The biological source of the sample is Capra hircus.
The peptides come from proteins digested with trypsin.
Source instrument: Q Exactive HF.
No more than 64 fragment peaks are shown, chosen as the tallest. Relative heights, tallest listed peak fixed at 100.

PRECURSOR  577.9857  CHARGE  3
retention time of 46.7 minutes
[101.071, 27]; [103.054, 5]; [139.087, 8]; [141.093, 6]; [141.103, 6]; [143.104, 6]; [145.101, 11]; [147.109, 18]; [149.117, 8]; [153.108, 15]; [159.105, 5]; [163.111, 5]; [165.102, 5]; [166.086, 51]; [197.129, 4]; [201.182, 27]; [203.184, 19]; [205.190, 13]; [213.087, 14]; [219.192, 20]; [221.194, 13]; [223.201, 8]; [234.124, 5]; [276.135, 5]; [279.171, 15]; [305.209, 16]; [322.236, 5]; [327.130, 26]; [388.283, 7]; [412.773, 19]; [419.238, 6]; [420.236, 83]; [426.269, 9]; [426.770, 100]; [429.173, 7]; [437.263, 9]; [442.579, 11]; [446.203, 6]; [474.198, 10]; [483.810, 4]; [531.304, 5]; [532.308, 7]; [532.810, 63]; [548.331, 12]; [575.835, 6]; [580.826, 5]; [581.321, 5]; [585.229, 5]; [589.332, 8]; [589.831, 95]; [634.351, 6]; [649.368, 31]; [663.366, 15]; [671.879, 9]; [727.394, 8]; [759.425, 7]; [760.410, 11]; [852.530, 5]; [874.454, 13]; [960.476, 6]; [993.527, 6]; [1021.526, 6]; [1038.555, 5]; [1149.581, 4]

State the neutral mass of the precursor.
Applying (m/z − 1.00728) × 3 yields 1730.935 Da.

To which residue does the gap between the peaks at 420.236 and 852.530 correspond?
The spacing of 432.294 matches lysine (K) with an iTRAQ 8-plex tag, whose residue mass is 432.300.

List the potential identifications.
(+304.21)-DK(+304.21)PDNFQLF
Reliability: 0.99

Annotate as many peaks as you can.
101.07	immonium Q
166.09	y1+
213.09	int PD
276.14	int FQ
279.17	y2+
305.21	whole tag
327.13	int PDN
420.24	b1+
426.77	b2++
474.20	int PDNF
532.81	b4++
580.83	b5-H2O++
581.32	b5-NH3++
589.83	b5++
663.37	b6++
727.39	b7++
759.43	int K(+304.21)PDN
852.53	b2+

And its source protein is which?
Serotransferrin (TF, Q29443, Bos taurus), residues 300 to 308; the same sequence is also encoded elsewhere (other genes: 3).

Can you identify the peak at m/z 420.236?
The m/z 420.236 peak is b1+, meaning the first residue (D), charge 1+.